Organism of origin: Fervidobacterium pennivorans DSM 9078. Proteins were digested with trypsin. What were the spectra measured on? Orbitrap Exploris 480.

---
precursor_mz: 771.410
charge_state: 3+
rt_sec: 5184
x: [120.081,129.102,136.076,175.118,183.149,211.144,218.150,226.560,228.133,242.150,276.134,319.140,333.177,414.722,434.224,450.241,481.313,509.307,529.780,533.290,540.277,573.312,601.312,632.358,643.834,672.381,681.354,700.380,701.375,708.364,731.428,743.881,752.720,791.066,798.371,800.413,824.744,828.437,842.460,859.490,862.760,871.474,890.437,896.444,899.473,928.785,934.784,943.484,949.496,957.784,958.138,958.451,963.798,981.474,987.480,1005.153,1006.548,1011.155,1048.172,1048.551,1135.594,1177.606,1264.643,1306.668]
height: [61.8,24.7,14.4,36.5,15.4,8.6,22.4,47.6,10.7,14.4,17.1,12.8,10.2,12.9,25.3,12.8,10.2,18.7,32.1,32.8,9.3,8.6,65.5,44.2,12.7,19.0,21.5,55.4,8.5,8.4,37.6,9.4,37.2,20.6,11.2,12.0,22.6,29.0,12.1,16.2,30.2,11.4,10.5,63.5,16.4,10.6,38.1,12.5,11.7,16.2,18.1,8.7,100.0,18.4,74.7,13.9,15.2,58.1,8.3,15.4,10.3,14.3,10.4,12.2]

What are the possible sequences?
{"LQGPLPTQGGVEEFQVVVTDAK": "almost certain"}

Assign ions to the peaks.
F immonium = 120.08, y(1)-H2O = 129.10, y(2) = 218.15, b(2) = 242.15, y(3) = 333.18, y(4) = 434.22, a(5) = 481.31, b(5) = 509.31, y(5) = 533.29, int(PTQGGV) = 540.28, y(6) = 632.36, y(7) = 731.43, y(8)-NH3 = 842.46, y(8) = 859.49, b(10) = 949.50, y(9) = 1006.55, y(10) = 1135.59, b(12) = 1177.61, y(11) = 1264.64, b(13) = 1306.67

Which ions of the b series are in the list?
b2, b5, b10, b12 and b13.

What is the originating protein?
Fervidolysin (fls, Q93LQ6), residues 465 to 486.

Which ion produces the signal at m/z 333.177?
mz=333.177; ion=y(3); description=the last 3 residues (DAK), charge 1+

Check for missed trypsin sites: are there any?
Count: 0.